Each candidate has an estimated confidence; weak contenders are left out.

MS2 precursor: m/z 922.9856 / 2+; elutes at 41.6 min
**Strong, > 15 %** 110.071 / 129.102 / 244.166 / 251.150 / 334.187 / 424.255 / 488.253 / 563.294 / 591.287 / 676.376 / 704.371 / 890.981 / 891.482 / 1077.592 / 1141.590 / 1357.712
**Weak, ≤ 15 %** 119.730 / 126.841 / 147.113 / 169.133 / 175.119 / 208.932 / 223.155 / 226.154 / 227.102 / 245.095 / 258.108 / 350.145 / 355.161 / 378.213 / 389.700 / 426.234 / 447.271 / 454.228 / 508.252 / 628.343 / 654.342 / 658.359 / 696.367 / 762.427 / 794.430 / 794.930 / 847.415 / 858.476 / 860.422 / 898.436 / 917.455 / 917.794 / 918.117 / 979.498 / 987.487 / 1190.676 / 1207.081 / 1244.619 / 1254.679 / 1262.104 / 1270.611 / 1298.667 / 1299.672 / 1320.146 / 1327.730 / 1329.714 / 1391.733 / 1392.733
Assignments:
- 110.071: immonium H
- 129.102: y1-H2O+
- 147.113: y1+
- 223.155: int. HI-CO
- 226.154: y2-H2O+
- 227.102: int. EP
- 244.166: y2+
- 245.095: int. PM[+15.9949]
- 251.150: int. HI
- 258.108: b3+
- 334.187: int. PVH
- 355.161: b4+
- 424.255: y4-CH4SO+
- 426.234: a5+
- 447.271: int. PVHI
- 454.228: b5+
- 488.253: y4+
- 563.294: a6+
- 591.287: b6+
- 658.359: y6+
- 676.376: a7+
- 696.367: y13++
- 704.371: b7+
- 762.427: y15-CH4SO++
- 794.430: y15++
- 794.930: y15++ 13C
- 858.476: y8+
- 890.981: prec-CH4SO++
- 891.482: prec-CH4SO++ 13C
- 987.487: b10+
- 1077.592: y11-CH4SO+
- 1141.590: y11+
- 1190.676: y12-CH4SO+
- 1244.619: b13+
- 1254.679: y12+
- 1327.730: y13-CH4SO+
- 1329.714: a14+
- 1357.712: b14+
- 1391.733: y13+
- 1392.733: y13+ 13C
Possible peptides: {"AGEPVHIPADVTGLPM[+15.9949]PK": "99%"}
Matched intensity: 87% | Cleavages seen: 11 of 17 | From protein: Titin (TTN, Q8WZ42) | Precursor neutral mass: 1843.957 Da

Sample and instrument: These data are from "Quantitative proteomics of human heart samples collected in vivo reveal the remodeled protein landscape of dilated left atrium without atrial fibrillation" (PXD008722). Material from Homo sapiens was analysed. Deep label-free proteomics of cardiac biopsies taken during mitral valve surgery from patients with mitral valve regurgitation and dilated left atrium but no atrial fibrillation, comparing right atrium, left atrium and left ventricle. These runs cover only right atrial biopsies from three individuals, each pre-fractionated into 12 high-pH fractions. The sample: material: right atrium biopsy; clinical group: mitral valve regurgitation; fraction: 8. The digest was prepared with trypsin. MS instrument: Q Exactive | fragmentation: HCD.